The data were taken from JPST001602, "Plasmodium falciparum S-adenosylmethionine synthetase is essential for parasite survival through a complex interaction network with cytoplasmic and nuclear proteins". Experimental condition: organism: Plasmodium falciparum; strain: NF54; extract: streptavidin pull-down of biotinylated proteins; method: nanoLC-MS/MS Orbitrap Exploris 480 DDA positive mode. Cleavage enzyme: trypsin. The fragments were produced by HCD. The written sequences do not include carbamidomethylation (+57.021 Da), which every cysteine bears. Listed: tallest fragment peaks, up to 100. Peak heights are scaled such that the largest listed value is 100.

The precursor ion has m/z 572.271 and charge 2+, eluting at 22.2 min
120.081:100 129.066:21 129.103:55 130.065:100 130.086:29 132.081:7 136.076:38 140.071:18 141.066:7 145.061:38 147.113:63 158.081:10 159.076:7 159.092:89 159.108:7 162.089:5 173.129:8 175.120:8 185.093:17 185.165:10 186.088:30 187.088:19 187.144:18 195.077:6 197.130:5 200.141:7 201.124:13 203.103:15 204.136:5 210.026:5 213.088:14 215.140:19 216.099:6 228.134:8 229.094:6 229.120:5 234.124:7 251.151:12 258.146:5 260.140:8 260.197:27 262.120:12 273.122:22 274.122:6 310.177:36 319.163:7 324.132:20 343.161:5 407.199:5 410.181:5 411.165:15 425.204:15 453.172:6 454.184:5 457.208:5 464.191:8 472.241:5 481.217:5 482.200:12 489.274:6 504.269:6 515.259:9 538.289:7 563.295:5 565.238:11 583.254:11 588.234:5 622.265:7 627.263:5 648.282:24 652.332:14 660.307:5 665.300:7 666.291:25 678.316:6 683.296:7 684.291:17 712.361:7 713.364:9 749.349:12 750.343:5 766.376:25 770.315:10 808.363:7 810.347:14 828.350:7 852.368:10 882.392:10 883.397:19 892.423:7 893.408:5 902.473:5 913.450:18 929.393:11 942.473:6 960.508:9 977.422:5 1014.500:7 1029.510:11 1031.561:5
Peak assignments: [(147.113, "y1"), (310.177, "y2"), (425.204, "y3"), (538.289, "y4"), (652.332, "y5"), (766.376, "y6"), (913.450, "y7"), (1014.500, "y8"), (129.103, "y1-H2O"), (130.086, "y1-NH3"), (749.349, "y6-NH3"), (213.088, "b2-H2O"), (203.103, "a2"), (343.161, "int(NLD)"), (457.208, "int(NNLD)"), (120.081, "immonium F"), (136.076, "immonium Y")]
Best hit: ETFNNLDYK
Certainty: firm, 99%
Modifications: none; Chemical formula: C51H74N12O18; Theoretical neutral mass: 1142.5244 Da; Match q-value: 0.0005; Measured neutral mass: 1142.527 Da; Order not fixed by the main ion series: none